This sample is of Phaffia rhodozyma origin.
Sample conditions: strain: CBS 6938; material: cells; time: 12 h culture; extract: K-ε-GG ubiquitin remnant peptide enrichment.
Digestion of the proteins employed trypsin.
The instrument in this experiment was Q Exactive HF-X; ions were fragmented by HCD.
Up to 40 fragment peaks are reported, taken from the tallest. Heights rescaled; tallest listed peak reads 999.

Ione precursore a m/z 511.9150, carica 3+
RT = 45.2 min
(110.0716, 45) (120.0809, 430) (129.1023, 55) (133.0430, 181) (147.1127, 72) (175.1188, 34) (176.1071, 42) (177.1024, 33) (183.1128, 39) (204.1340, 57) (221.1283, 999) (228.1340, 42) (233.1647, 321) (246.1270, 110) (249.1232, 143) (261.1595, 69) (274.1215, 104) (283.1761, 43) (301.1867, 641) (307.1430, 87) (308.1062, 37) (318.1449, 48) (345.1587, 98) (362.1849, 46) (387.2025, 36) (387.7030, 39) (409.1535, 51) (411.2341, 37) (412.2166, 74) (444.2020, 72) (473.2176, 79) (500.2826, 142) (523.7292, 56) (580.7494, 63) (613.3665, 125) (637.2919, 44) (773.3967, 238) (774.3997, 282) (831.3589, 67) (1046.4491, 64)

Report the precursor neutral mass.
A neutral mass of 1532.723 Da follows from (m/z − 1.00728) × 3.

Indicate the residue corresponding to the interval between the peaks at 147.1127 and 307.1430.
The spacing of 160.0303 matches cysteine (C) with carbamidomethylation, whose residue mass is 160.0306.

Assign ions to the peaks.
mz,ion
110.0716,imm(H)
120.0809,imm(F)
129.1023,y1-18
133.0430,imm(C(cam))
147.1127,y1
233.1647,a2
261.1595,b2
307.1430,y2
444.2020,y3
523.7292,y8^2
580.7494,y9^2
637.2919,y10^2
831.3589,y6
1046.4491,y8

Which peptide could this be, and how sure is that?
FIINSQNC[+57.0215]IHC[+57.0215]K (0.99)
Apparently also in the isolation window: TFC[+57.0215]LAQPGK, charge 2, m/z 511.26; its peaks: y2 204.1340, b2 249.1232, y3 301.1867, b3 409.1535, y5 500.2826, y6 613.3665, y7 773.3967